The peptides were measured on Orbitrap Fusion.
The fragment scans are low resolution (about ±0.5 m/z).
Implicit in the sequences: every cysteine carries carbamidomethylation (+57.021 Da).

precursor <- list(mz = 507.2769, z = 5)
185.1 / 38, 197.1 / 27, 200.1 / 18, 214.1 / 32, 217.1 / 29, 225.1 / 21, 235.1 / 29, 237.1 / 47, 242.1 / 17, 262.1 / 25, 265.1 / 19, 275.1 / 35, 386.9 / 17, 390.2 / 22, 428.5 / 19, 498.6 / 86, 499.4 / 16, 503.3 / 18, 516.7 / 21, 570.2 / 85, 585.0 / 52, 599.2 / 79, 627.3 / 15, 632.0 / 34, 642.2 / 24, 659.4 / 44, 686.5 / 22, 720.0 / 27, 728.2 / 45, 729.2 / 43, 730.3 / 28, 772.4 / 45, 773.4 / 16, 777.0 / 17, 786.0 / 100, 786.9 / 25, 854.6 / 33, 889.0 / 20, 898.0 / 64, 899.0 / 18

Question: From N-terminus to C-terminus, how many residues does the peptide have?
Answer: Length: 21 residues.

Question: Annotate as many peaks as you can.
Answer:
  185.1 y1
  262.1 b2
  570.2 y14+++
  585.0 y9++
  599.2 y15+++
  686.5 y17+++
  728.2 y12++
  777.0 y13-H2O++
  786.0 y13++
  854.6 y14++
  889.0 y15-H2O++
  898.0 y15++

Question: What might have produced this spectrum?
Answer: FNLTYVSHDGDDK(+8.01)K(+8.01)R(+10.01)PVIVHR(+10.01)
Reliability: 99%

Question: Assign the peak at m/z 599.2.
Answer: The ion y15+++ accounts for m/z 599.2: the last 15 residues (SHDGDDKKRPVIVHR), charge 3+.

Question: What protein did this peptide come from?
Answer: Threonine--tRNA ligase 1, cytoplasmic (TARS1, P26639), residues 571 to 591.

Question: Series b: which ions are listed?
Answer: b2.

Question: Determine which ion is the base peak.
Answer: The signal at m/z 786.0 corresponds to y13++, namely the last 13 residues (DGDDKKRPVIVHR), charge 2+.